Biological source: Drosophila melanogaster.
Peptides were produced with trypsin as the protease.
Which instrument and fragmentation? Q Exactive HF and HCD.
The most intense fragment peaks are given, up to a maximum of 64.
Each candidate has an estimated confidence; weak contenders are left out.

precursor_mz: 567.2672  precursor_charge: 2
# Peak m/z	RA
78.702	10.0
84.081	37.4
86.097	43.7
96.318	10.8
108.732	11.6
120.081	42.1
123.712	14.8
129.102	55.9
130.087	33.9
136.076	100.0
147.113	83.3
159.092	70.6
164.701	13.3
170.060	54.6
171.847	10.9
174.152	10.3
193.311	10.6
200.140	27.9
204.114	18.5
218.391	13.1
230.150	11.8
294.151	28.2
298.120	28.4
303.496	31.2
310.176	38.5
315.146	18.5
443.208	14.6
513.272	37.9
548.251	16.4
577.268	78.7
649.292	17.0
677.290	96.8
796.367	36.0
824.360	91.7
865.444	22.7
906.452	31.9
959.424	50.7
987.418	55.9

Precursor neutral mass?
Subtract 1.00728 from the m/z and multiply the result by 2: 1132.520 Da.

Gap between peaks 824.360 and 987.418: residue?
The residue mass of tyrosine (Y) is 163.063, which matches the gap of 163.058.

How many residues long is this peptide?
8 residues long.

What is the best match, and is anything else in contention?
FRDEEFYK
How sure: 95%
Alternative assignments: n/a

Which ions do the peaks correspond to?
84.081 = imm(K-NH3), 120.081 = imm(F), 129.102 = y1-H2O, 130.087 = y1-NH3, 136.076 = imm(Y), 147.113 = y1, 310.176 = y2, 548.251 = b4, 649.292 = a5, 677.290 = b5, 796.367 = a6, 824.360 = b6, 959.424 = a7, 987.418 = b7

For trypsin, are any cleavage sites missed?
The enzyme failed to cut after R2, giving a count of 1.

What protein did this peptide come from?
EG:22E5.5 protein (EG:22E5.5, Q7K7B5), residues 308 to 315; the same sequence is also encoded elsewhere (other genes: 2).